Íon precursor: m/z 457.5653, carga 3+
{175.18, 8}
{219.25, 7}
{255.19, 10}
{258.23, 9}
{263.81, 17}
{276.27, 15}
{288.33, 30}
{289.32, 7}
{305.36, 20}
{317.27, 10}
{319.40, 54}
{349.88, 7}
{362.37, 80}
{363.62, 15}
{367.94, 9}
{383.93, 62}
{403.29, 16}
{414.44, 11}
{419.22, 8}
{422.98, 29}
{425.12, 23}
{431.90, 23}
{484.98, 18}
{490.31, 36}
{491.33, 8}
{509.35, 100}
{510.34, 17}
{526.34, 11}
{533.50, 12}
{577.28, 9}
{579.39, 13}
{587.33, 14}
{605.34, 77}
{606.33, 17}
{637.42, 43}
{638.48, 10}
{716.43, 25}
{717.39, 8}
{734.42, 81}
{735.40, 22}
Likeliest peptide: (+304.21)-GFQEDSDIR
Match confidence: 99%
Modifications: an iTRAQ 8-plex tag on the N-terminus
Molecular formula: C51[13C]7H91N16[15N]O21
Monoisotopic mass: 1369.6781 Da
Precursor error: -2.9 ppm
Explained intensity: 74%
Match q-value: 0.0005
Peaks accounted for:
{175.18, 8} "y1"
{219.25, 7} "unassigned"
{255.19, 10} "unassigned"
{258.23, 9} "unassigned"
{263.81, 17} "unassigned"
{276.27, 15} "unassigned"
{288.33, 30} "y2"
{289.32, 7} "unassigned"
{305.36, 20} "unassigned"
{317.27, 10} "unassigned"
{319.40, 54} "b3^2"
{349.88, 7} "unassigned"
{362.37, 80} "b1"
{363.62, 15} "unassigned"
{367.94, 9} "y6^2"
{383.93, 62} "b4^2"
{403.29, 16} "y3"
{414.44, 11} "unassigned"
{419.22, 8} "unassigned"
{422.98, 29} "unassigned"
{425.12, 23} "unassigned"
{431.90, 23} "y7^2"
{484.98, 18} "b6^2"
{490.31, 36} "y4"
{491.33, 8} "unassigned"
{509.35, 100} "b2"
{510.34, 17} "b2 isotope"
{526.34, 11} "unassigned"
{533.50, 12} "b7-H2O^2"
{577.28, 9} "unassigned"
{579.39, 13} "unassigned"
{587.33, 14} "y5-H2O"
{605.34, 77} "y5"
{606.33, 17} "y5 isotope"
{637.42, 43} "b3"
{638.48, 10} "b3 isotope"
{716.43, 25} "unassigned"
{717.39, 8} "unassigned"
{734.42, 81} "y6"
{735.40, 22} "y6 isotope"

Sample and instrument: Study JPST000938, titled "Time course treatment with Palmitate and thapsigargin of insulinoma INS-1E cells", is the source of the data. Taxon: Rattus rattus. Experimental condition: material: INS-1E insulinoma cells; strain: INS-1E. Digestion enzyme: trypsin. Fragment spectra were generated by CID and measured on LTQ Orbitrap Velos. Low-resolution MS/MS; allow 0.5 m/z on fragment masses.